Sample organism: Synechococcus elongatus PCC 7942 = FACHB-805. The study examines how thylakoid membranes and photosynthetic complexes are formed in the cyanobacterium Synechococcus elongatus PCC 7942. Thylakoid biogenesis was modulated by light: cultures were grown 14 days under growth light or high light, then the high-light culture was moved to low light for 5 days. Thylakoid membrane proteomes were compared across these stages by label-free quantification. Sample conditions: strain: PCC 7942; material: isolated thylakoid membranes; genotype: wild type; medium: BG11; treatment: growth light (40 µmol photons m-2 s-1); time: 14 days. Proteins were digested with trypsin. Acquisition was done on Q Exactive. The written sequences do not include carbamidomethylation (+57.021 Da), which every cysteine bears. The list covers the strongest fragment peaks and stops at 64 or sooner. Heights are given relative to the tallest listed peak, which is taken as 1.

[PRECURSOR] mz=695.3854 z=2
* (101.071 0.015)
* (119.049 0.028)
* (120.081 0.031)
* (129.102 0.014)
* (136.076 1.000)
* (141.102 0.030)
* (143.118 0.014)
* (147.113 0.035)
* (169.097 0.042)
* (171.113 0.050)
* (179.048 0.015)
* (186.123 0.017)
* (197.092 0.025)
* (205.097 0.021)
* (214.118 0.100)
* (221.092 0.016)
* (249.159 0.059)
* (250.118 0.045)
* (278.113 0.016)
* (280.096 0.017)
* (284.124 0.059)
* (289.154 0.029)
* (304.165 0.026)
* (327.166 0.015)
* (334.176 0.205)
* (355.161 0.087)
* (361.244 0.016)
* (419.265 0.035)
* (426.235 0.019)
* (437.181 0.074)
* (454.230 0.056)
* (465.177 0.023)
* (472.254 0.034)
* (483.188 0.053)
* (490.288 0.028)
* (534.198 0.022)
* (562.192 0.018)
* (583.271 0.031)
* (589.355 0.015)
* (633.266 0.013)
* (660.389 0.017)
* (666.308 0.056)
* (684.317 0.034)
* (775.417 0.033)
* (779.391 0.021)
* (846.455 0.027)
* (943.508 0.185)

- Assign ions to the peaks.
  147.11 = y1 +K; 361.24 = y3 +TI; 490.29 = y4 +E; 589.36 = y5 +V; 660.39 = y6 +A; 775.42 = y7 +D; 846.46 = y8 +A; 943.51 = y9 +P; 472.25 = y9++; 171.11 = b2 +LG; 334.18 = b3 +Y; 129.10 = y1-H2O; 143.12 = a2; 141.10 = PA-CO internal; 169.10 = PA internal; 221.09 = GY internal; 284.12 = PAD internal; 355.16 = PADA internal; 454.23 = PADAV internal; 583.27 = PADAVE internal; 136.08 = imm Y

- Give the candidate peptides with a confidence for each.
  1. LGYIPADAVETIK | 99%